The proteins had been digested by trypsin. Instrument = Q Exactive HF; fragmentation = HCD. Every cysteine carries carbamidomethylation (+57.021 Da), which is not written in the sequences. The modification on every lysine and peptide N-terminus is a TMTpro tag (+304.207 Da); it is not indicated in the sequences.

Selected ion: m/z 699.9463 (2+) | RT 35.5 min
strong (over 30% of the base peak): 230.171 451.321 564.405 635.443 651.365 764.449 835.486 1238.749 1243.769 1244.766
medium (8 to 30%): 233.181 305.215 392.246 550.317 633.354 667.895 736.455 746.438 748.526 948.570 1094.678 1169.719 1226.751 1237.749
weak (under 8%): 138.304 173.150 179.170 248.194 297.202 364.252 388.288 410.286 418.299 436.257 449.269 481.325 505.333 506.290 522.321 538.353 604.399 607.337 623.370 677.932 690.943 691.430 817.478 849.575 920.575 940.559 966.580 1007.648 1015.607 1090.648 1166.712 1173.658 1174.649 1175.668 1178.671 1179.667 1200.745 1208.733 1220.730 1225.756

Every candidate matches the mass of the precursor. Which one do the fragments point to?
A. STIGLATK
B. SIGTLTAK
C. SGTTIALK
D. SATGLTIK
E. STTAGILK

Answer: C (SGTTIALK).

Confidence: confident, 99%
Assigned peaks: 305.22 tag ion; 364.25 a1; 392.25 b1; 449.27 b2; 451.32 y1; 522.32 a3; 550.32 b3; 564.41 y2; 623.37 a4; 633.35 b4-H2O; 635.44 y3; 651.37 b4; 690.94 p-H2O(2+); 691.43 p-NH3(2+); 736.46 a5; 746.44 b5-H2O; 748.53 y4; 764.45 b5; 817.48 b6-H2O; 835.49 b6; 849.58 y5; 920.58 a7; 948.57 b7; 1007.65 y7